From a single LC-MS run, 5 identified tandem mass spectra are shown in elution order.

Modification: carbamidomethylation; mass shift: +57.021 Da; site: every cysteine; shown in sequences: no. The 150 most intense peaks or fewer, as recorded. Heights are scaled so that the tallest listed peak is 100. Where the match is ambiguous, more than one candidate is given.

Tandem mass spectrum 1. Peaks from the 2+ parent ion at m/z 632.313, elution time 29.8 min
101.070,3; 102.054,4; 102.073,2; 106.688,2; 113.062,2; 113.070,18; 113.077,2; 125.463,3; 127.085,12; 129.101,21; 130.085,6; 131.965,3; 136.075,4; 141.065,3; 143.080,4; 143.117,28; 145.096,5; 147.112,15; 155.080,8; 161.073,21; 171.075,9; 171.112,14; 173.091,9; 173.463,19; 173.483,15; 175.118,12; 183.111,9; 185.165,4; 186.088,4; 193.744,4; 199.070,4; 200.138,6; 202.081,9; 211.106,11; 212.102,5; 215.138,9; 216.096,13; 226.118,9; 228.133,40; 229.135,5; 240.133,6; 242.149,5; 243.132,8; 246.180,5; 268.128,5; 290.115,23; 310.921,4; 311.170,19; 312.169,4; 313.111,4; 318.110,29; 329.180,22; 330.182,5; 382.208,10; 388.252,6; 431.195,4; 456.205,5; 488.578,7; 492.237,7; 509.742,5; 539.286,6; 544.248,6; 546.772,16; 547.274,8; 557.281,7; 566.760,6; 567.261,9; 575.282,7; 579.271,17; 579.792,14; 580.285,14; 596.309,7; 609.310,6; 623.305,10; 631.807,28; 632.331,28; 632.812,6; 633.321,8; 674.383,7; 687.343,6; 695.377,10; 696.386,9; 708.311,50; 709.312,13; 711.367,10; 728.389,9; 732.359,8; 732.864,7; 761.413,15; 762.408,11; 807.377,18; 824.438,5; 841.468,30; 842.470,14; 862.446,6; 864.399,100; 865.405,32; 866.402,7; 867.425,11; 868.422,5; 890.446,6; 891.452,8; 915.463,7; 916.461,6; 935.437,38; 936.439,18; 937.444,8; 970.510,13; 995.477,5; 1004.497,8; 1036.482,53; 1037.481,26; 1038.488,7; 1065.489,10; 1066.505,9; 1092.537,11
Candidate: LNTAGVESTSER - 0.99
Intensity explained: 40% | Protein's organism: Labeo rohita
Peak annotations: 102.054 imm. E | 175.118 y(1) | 200.138 a(2) | 211.106 b(2)-NH3 | 228.133 b(2) | 229.135 b(2) isotope | 311.170 b(3)-H2O | 329.180 b(3) | 330.182 b(3) isotope | 382.208 b(4)-H2O | 492.237 y(4) | 509.742 y(10)-H2O++ | 566.760 y(11)-H2O++ | 579.271 y(5) | 623.305 precursor-H2O++ | 708.311 y(6) | 709.312 y(6) isotope | 807.377 y(7) | 864.399 y(8) | 865.405 y(8) isotope | 866.402 y(8) 2nd isotope | 935.437 y(9) | 936.439 y(9) isotope | 937.444 y(9) 2nd isotope | 1036.482 y(10) | 1037.481 y(10) isotope | 1038.488 y(10) 2nd isotope
Likely interfering peptide: GLSNESNATAAVK [z=2] - 147.112 y(1) | 171.112 b(2) | 246.180 y(2) | 388.252 y(4) | 674.383 y(7) | 761.413 y(8) | 890.446 y(9) | 1004.497 y(10)

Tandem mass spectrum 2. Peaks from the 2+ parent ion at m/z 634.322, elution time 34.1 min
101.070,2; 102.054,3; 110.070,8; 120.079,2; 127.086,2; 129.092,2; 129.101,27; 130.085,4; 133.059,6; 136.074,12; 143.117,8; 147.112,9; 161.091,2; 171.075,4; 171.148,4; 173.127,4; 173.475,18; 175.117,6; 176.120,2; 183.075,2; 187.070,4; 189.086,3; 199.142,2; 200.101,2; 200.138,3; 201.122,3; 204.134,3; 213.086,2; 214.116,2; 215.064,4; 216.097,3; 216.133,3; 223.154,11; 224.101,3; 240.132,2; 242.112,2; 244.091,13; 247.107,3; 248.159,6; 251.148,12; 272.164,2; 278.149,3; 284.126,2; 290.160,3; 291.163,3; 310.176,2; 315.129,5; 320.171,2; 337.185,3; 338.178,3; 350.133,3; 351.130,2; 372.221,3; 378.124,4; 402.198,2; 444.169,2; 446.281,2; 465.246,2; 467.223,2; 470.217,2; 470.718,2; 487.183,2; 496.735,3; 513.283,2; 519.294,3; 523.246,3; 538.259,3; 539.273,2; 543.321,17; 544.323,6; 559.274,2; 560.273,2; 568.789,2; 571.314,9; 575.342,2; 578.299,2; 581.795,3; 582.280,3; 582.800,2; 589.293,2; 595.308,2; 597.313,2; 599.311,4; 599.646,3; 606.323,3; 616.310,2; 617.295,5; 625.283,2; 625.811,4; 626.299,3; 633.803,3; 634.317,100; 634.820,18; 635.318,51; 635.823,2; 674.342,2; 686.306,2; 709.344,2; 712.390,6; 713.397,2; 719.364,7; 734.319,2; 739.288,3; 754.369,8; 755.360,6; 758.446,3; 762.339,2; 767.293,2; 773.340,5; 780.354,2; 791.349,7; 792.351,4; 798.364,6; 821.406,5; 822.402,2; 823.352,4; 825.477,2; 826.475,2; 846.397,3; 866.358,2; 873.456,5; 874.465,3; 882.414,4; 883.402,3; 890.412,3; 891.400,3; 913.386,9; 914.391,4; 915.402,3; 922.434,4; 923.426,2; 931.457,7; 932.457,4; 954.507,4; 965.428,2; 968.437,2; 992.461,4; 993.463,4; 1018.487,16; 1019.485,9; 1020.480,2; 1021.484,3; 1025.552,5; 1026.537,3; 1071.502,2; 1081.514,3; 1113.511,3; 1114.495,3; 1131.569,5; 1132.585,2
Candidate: VVTM(+15.99)FSNTPQK - 0.90
Intensity explained: 25%
Peak annotations: 101.070 imm. Q | 120.079 imm. F | 129.101 y(1)-H2O | 130.085 y(1)-NH3 | 147.112 y(1) | 171.148 a(2) | 199.142 b(2) | 372.221 y(3) | 634.317 precursor++ | 634.820 precursor++ isotope | 674.342 y(6) | 821.406 y(7) | 822.402 y(7) isotope | 968.437 y(8) | 993.463 b(9)
Likely interfering peptide: DQAELHEVVTK [z=2] - 244.091 b(2) | 248.159 y(2) | 315.129 b(3) | 444.169 b(4) | 712.390 y(6) | 823.352 b(7) | 825.477 y(7) | 1021.484 b(9) | 1025.552 y(9)

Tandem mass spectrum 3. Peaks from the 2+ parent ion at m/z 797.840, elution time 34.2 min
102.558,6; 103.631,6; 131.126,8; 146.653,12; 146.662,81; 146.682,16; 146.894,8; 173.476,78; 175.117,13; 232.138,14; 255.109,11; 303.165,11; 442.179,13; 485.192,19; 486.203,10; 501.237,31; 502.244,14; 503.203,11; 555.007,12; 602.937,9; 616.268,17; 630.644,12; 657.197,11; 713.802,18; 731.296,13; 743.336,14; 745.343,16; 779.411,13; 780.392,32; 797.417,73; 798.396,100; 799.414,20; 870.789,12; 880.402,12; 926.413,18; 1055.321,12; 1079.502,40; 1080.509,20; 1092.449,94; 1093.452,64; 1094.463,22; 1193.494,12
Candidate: GGTGETPTYDDGPDGR - 0.90
Intensity explained: 33% | Protein's organism: Labeo rohita
Peak annotations: 175.117 y(1) | 232.138 y(2) | 255.109 b(4)-H2O | 485.192 b(6)-H2O | 501.237 y(5) | 502.244 y(5) isotope | 503.203 b(6) | 616.268 y(6) | 731.296 y(7) | 1092.449 y(10) | 1093.452 y(10) isotope | 1094.463 y(10) 2nd isotope | 1193.494 y(11)

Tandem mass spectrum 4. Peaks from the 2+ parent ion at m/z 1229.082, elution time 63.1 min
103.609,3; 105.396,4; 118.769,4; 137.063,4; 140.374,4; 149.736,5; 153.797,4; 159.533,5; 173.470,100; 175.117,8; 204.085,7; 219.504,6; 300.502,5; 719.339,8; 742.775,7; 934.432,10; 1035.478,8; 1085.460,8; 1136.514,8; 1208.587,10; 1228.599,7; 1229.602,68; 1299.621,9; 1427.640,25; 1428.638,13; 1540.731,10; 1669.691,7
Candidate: ILQSCGGNSIGAYTTSQGIDCVR - 0.90
Intensity explained: 25% | Protein's organism: Labeo rohita
Peak annotations: 175.117 y(1) | 719.339 y(6) | 934.432 y(8) | 1035.478 y(9) | 1136.514 y(10) | 1427.640 y(13) | 1428.638 y(13) isotope | 1540.731 y(14)

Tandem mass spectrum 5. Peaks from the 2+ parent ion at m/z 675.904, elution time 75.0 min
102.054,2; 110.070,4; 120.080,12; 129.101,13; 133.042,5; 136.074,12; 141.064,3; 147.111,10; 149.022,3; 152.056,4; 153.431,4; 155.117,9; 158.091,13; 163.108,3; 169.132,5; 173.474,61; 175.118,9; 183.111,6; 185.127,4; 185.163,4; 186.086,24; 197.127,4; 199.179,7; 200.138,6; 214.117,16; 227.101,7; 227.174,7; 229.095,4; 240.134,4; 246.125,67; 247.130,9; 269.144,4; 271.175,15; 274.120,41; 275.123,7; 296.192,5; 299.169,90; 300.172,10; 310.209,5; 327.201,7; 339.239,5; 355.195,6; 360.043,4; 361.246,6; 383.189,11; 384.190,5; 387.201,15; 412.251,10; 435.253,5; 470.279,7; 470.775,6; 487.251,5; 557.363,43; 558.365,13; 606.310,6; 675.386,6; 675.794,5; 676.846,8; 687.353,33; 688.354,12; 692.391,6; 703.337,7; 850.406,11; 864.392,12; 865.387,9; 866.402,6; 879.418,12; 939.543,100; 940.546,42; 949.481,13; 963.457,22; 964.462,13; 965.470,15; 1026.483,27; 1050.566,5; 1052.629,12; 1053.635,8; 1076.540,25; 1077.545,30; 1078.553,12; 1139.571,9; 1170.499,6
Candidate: NALLPEGVPVLTK - 0.99
Intensity explained: 39%
Peak annotations: 102.054 imm. E | 129.101 y(1)-H2O | 147.111 y(1) | 158.091 a(2) | 186.086 b(2) | 271.175 a(3) | 299.169 b(3) | 300.172 b(3) isotope | 310.209 int(PVL) | 361.246 y(3) | 383.189 int(PEGV) | 384.190 int(PEGV) isotope | 412.251 b(4) | 470.279 y(9)++ | 557.363 y(5) | 558.365 y(5) isotope | 939.543 y(9) | 940.546 y(9) isotope | 1052.629 y(10) | 1053.635 y(10) isotope

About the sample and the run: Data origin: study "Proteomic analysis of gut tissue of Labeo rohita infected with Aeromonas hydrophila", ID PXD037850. Sample source (organism): Labeo rohita. Sample conditions: material: intestine tissue; treatment: vehicle (PBS injection); time: 48 hours post infection. Proteins were proteolysed with trypsin. Acquisition details: instrument Orbitrap Fusion, fragmentation HCD.